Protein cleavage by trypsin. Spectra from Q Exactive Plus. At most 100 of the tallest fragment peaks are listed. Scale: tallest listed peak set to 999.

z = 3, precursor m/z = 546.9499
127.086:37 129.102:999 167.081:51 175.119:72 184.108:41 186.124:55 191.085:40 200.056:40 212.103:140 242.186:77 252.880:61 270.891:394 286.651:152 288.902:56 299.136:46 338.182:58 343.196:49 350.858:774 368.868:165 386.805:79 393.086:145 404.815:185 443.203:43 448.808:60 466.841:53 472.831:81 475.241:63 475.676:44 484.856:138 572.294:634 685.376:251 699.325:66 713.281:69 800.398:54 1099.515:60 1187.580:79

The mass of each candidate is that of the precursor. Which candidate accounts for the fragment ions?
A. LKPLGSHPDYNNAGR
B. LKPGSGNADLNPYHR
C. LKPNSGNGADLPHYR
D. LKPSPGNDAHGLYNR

Best fit: C
The counts of b and y ions that match are 3 for A, 7 for B, 10 for C and 3 for D.

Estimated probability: 99%
Peak identities:
* 175.119 = y1
* 242.186 = b2
* 286.651 = y4²⁺
* 299.136 = int. PNS
* 338.182 = y2
* 343.196 = y5²⁺
* 475.241 = y3
* 572.294 = y4
* 685.376 = y5
* 699.325 = y13²⁺
* 800.398 = y6